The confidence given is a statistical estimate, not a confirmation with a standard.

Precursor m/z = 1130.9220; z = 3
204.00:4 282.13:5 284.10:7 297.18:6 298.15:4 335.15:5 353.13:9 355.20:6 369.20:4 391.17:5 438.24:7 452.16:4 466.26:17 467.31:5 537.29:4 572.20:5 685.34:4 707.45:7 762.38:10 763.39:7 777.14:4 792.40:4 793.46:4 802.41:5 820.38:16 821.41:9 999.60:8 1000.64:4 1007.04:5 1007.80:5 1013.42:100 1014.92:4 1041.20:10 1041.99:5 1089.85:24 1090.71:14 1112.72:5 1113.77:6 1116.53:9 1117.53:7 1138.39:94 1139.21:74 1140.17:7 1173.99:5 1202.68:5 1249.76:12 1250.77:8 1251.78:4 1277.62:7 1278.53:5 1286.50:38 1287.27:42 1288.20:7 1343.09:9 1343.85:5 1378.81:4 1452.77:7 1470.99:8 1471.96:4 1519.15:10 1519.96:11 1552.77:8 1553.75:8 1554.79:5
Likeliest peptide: GPEAPPSALPAGAPPPC(cam)TAVTSDHLNSLLGNILR, 90%
PTMs: carbamidomethylation on C17
Monoisotopic mass: 3389.7402 Da
Precursor mass error: +1.2 ppm
Bonds covered: 14 of 33
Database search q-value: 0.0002
Organism: Homo sapiens
Observed mass: 3389.744 Da
Order not shown by the fragments: G1-E3, P6-A8, P10-A13, P16-V20, T21-D23, N26-L28, G30-R34
Ion assignments: y(5) 572.20 | y(6) 685.34 | y(9) 999.60 | y(10) 1112.72 | y(11) 1249.76 | y(14) 1552.77 | y(19)^2 1041.20 | y(20)^2 1089.85 | y(21)^2 1138.39 | y(25)^2 1286.50 | y(26)^2 1343.09 | y(30)^2 1519.15 | b(3) 284.10 | b(4) 355.20 | b(5) 452.16 | b(8) 707.45 | b(9) 820.38 | b(13) 1116.53 | b(9)-H2O 802.41 | a(9) 792.40 | b(9)+i 821.41 | y(9)+i 1000.64 | b(13)+i 1117.53 | y(11)+i 1250.77 | y(14)+i 1553.75

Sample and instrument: Origin (species): Homo sapiens. Proteins were subjected to digestion with trypsin. Peptides were fragmented with HCD and the spectra were recorded on Orbitrap Fusion Lumos. Fragment tolerance: 0.5 m/z.